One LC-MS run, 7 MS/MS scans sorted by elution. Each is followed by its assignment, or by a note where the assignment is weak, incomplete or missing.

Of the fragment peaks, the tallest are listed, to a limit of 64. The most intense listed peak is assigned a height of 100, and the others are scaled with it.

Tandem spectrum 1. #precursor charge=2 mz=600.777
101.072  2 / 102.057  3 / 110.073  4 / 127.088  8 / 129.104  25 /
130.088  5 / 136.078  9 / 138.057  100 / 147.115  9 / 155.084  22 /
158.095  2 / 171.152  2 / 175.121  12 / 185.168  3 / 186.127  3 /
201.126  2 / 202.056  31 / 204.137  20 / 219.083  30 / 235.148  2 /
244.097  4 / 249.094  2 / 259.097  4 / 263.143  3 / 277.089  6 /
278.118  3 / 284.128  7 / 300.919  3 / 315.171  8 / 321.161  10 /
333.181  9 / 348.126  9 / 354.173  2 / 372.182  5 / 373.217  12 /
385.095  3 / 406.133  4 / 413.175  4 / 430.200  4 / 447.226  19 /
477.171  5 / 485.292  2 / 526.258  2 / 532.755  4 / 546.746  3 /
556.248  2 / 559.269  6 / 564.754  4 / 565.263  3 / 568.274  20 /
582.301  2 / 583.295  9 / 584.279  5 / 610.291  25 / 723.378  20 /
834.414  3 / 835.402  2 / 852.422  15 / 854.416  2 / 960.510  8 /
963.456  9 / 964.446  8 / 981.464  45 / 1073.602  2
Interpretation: AM(+15.99)EELYNEGK at M+1
Confidence: 99%
Matched intensity: 58%
Identified fragments: 147.115 y_1+ +K, 204.137 y_2+ +G, 333.181 y_3+ +E, 447.226 y_4+ +N, 610.291 y_5+ +Y, 723.378 y_6+ +L, 852.422 y_7+ +E, 981.464 y_8+ +E, 564.754 y_9++ +M(+15.99), 219.083 b_2+ +AM(+15.99), 348.126 b_3+ +E, 477.171 b_4+ +E, 129.104 y_1-H2O+, 130.088 y_1-NH3+, 186.127 y_2-H2O+, 315.171 y_3-H2O+, 430.200 y_4-NH3+, 834.414 y_7-H2O+, 835.402 y_7-NH3+, 963.456 y_8-H2O+, 964.446 y_8-NH3+, 532.755 y_9-CH4SO++, 155.084 b_2-CH4SO+, 284.128 b_3-CH4SO+, 413.175 b_4-CH4SO+, 526.258 b_5-CH4SO+, 568.274 p-CH4SO++, 354.173 int. EEL-H2O, 372.182 int. EEL, 406.133 int. M(+15.99)EE, 102.057 imm. E, 136.078 imm. Y

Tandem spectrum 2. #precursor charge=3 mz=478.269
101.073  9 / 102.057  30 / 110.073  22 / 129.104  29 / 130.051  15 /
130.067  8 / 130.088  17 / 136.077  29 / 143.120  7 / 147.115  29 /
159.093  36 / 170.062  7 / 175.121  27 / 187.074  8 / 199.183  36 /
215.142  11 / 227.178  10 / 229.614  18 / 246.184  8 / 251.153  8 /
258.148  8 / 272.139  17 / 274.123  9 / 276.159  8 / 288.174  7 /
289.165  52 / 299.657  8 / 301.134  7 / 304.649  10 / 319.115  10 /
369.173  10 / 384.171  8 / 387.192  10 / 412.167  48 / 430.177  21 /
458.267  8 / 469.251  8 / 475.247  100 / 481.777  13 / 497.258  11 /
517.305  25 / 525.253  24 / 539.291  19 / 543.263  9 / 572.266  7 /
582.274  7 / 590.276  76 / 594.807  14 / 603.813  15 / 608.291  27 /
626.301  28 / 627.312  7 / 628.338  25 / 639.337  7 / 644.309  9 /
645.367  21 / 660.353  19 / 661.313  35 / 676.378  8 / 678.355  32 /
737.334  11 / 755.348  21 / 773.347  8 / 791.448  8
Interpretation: ILEN(+0.98)GTKVEMAVK
Confidence: 99%
Matched intensity: 21%
Identified fragments: 147.115 y_1+ +K, 246.184 y_2+ +V, 676.378 y_6+, 481.777 y_9++ +GTK, 539.291 y_10++ +N(+0.98), 603.813 y_11++ +E, 660.353 y_12++ +L, 227.178 b_2+ +IL, 129.104 y_1-H2O+, 130.088 y_1-NH3+, 594.807 y_11-H2O++, 199.183 a_2+, 102.057 imm. E

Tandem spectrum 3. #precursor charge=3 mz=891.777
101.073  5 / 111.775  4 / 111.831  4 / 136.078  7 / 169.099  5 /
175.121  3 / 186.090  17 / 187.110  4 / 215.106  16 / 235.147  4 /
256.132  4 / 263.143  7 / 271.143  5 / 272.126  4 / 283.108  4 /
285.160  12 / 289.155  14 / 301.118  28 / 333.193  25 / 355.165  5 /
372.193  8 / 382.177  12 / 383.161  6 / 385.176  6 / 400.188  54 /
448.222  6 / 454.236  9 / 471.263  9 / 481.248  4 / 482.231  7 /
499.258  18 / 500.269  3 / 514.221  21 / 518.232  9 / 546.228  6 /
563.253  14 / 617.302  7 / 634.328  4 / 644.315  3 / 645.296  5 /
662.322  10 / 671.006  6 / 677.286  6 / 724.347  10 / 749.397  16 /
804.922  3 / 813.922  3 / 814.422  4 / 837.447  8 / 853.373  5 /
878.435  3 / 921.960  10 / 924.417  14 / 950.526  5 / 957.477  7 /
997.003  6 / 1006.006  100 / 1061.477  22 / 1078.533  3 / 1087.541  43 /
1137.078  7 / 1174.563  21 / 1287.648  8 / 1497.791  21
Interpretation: VDGQVYPASEEPLILHAEFEDGTR at M+1
Confidence: 99%
Matched intensity: 84%
Identified fragments: 175.121 y_1+ +R, 333.193 y_3+ +GT, 448.222 y_4+ +D, 853.373 y_7+ +EFE, 924.417 y_8+ +A, 1061.477 y_9+ +H, 1174.563 y_10+ +L, 1287.648 y_11+ +I, 1497.791 y_13+ +PL, 749.397 y_13++, 813.922 y_14++ +E, 878.435 y_15++ +E, 921.960 y_16++ +S, 957.477 y_17++ +A, 1006.006 y_18++ +P, 1087.541 y_19++ +Y, 1137.078 y_20++ +V, 215.106 b_2+ +VD, 272.126 b_3+ +G, 400.188 b_4+ +Q, 499.258 b_5+ +V, 662.322 b_6+ +Y, 804.922 y_14-H2O++, 997.003 y_18-H2O++, 1078.533 y_19-H2O++, 382.177 b_4-H2O+, 383.161 b_4-NH3+, 481.248 b_5-H2O+, 482.231 b_5-NH3+, 644.315 b_6-H2O+, 645.296 b_6-NH3+, 187.110 a_2+, 372.193 a_4+, 471.263 a_5+, 634.328 a_6+, 169.099 int. PA, 186.090 int. GQ, 235.147 int. VY-CO, 256.132 int. PAS, 263.143 int. VY, 285.160 int. GQV, 301.118 int. DGQ, 385.176 int. PASE, 514.221 int. PASEE, 101.073 imm. Q, 136.078 imm. Y, 814.422 y_14++ iso1

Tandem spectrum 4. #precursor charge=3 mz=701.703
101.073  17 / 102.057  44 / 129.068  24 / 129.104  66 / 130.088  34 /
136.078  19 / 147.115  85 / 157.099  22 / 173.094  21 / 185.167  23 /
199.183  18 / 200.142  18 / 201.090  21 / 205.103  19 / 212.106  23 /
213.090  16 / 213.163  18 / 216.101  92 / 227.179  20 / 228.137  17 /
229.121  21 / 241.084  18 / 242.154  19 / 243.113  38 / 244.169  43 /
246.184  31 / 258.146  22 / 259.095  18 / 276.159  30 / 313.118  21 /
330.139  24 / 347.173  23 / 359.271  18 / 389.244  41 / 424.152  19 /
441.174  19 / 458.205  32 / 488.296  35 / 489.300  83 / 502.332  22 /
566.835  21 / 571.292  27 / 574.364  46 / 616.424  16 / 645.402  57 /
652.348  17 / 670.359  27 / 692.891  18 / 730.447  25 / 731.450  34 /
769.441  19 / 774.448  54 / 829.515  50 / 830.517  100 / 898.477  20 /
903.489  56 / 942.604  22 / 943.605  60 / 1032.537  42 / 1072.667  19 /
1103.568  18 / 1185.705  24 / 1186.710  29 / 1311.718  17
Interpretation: EKANQVVETAEEEASQIVK at M+1
Confidence: 99%
Matched intensity: 36%
Identified fragments: 147.115 y_1+ +K, 246.184 y_2+ +V, 359.271 y_3+ +I, 244.169 y_4++ +Q, 574.364 y_5+ +S, 645.402 y_6+ +A, 774.448 y_7+ +E, 903.489 y_8+ +E, 1032.537 y_9+ +E, 1103.568 y_10+ +A, 258.146 b_2+ +EK, 571.292 b_5+ +ANQ, 670.359 b_6+ +V, 898.477 b_8+ +VE, 129.104 y_1-H2O+, 130.088 y_1-NH3+, 652.348 b_6-H2O+, 102.057 a_1+, 101.073 imm. Q

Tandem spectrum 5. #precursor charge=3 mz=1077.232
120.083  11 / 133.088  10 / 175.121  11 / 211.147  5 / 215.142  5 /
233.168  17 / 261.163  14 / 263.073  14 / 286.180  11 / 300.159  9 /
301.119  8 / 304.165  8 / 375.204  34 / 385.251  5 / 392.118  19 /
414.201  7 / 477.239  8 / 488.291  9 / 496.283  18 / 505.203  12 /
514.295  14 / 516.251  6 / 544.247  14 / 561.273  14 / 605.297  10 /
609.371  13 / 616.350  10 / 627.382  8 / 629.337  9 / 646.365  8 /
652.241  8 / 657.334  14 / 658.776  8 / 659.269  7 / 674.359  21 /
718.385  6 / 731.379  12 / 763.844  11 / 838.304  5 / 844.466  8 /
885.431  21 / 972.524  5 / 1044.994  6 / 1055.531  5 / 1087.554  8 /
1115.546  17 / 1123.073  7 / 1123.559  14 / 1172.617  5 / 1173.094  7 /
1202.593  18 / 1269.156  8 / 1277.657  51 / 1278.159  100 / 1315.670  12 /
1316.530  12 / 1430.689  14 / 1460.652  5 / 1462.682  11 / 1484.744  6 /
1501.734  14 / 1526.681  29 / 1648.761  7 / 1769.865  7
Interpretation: FLADNIPIVSSDN(+0.98)FHGGQIATQALIQSGGEK at M+1
Confidence: 50%
Lower-ranked matches: FLADNIPIVSSDNFHGGQIATQ(+0.98)ALIQSGGEK at M+1, probability 20%; FLADNIPIVSSDNFHGGQ(+0.98)IATQALIQSGGEK at M+1, probability 15%; FLADNIPIVSSDNFHGGQIATQALIQSGGEK at M+2, probability 5%
Identified fragments (first sequence): 477.239 y_5+, 605.297 y_6+ +Q, 718.385 y_7+ +I, 1123.559 y_22++, 1173.094 y_23++ +V, 1278.159 y_25++ +PI, 1484.744 y_29++, 261.163 b_2+ +FL, 561.273 b_5+ +ADN, 674.359 b_6+ +I, 1269.156 y_25-H2O++, 544.247 b_5-NH3+, 657.334 b_6-NH3+, 233.168 a_2+, 646.365 a_6+, 286.180 int. IAT, 300.159 int. LAD, 301.119 int. ADN, 414.201 int. LADN, 120.083 imm. F

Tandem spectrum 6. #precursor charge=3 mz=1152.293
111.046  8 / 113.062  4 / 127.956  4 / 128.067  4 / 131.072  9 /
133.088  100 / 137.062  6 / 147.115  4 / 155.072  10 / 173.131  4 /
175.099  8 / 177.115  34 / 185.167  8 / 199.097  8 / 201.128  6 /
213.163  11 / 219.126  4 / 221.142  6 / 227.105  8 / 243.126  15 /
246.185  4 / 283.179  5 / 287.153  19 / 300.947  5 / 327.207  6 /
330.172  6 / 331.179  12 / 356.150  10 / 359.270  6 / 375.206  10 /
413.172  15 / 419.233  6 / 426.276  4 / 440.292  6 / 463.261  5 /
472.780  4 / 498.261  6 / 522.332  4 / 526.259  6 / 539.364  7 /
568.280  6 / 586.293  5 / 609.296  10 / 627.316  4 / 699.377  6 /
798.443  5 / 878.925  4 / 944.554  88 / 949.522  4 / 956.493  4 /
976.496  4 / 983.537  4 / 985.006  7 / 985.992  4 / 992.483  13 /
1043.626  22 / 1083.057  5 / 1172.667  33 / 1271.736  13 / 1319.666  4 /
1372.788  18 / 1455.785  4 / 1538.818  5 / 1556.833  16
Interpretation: LVLNVGYSHPVEFTPEEGITVEVPSNTSVIVK at M+1
Confidence: 99%
Matched intensity: 51%
Identified fragments: 147.115 y_1+ +K, 246.185 y_2+ +V, 359.270 y_3+ +I, 944.554 y_9+, 472.780 y_9++, 1043.626 y_10+ +V, 1172.667 y_11+ +E, 1271.736 y_12+ +V, 1372.788 y_13+ +T, 949.522 y_18++, 213.163 b_2+ +LV, 440.292 b_4+ +LN, 539.364 b_5+ +V, 983.537 b_9+, 1455.785 b_13+, 1556.833 b_14+ +T, 956.493 b_17++ +PEE, 985.006 b_18++ +G, 522.332 b_5-NH3+, 1538.818 b_14-H2O+, 976.496 b_18-NH3++, 1083.057 b_20-H2O++, 185.167 a_2+, 173.131 int. TV-CO, 201.128 int. TV, 227.105 int. PE, 327.207 int. VLN, 330.172 int. TVE, 356.150 int. PEE, 413.172 int. PEEG, 426.276 int. VLNV, 526.259 int. PEEGI, 586.293 int. PSNTSV

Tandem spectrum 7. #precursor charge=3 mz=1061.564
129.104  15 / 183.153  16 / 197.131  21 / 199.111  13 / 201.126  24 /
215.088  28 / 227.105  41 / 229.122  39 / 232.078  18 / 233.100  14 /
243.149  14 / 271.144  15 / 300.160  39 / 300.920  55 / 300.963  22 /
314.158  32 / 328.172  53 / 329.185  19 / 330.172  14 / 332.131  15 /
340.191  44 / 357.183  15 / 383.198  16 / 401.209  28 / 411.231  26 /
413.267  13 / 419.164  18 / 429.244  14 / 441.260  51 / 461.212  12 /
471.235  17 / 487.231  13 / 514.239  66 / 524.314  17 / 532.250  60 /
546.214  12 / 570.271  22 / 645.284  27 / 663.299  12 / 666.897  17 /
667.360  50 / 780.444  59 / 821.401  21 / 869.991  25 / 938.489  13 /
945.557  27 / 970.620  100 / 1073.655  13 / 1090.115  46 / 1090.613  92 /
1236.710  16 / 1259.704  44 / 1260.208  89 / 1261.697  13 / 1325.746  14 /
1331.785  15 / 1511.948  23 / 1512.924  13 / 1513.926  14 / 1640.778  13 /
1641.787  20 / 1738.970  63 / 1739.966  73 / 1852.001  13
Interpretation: MTVEAMPEIPVMIPEIYYKPTSIGLVMK at M+2
Confidence: 90%
Matched intensity: 57%
Identified fragments: 945.557 y_9+, 1073.655 y_10+ +K, 1236.710 y_11+ +Y, 1738.970 y_15+, 869.991 y_15++, 1090.115 y_19++, 1259.704 y_22++ +PEI, 233.100 b_2+ +MT, 461.212 b_4+ +VE, 532.250 b_5+ +A, 663.299 b_6+ +M, 129.104 y_1-H2O+, 215.088 b_2-H2O+, 314.158 b_3-H2O+, 514.239 b_5-H2O+, 645.284 b_6-H2O+, 300.160 int. VEA, 328.172 int. PVM, 330.172 int. TVE, 332.131 int. EAM, 340.191 int. PEI, 401.209 int. TVEA, 441.260 int. IPVM, 471.235 int. MPEI, 667.360 int. PEIPVM, 1090.613 y_19++ iso1, 1260.208 y_22++ iso1, 1739.966 y_15+ iso1

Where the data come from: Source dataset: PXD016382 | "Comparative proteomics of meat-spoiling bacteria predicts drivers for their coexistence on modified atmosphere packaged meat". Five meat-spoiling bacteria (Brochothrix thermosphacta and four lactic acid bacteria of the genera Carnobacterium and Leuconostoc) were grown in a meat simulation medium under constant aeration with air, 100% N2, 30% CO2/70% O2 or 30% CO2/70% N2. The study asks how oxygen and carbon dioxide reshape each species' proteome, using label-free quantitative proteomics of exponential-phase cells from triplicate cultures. Sample details: material: bacterial cells; medium: meat simulation medium; time: exponential growth phase. Protein cleavage by trypsin. Tandem mass spectra were obtained on Q Exactive HF-X by means of HCD fragmentation.